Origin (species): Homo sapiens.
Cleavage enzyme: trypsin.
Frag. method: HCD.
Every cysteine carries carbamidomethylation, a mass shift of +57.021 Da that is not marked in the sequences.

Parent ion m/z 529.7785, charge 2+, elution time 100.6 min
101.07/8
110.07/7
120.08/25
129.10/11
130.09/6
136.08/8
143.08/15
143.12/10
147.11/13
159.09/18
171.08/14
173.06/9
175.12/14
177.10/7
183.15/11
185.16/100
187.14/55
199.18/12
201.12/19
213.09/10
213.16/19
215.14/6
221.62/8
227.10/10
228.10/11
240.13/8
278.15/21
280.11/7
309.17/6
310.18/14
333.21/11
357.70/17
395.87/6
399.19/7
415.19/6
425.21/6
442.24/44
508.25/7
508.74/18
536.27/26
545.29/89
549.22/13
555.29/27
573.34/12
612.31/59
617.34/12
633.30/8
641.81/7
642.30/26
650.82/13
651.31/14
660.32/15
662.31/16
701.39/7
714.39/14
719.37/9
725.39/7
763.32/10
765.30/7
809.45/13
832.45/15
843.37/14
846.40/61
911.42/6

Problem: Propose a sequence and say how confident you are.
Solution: VIWDPDSVK
Confidence in the match: almost certain
Next best: -

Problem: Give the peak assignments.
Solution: {"147.11": "y1", "333.21": "y3", "545.29": "y5", "660.32": "y6", "846.40": "y7", "213.16": "b2", "129.10": "y1-18", "130.09": "y1-17", "642.30": "y6-18", "415.19": "y7-17^2", "185.16": "a2", "399.19": "internal PDSV", "159.09": "imm. W"}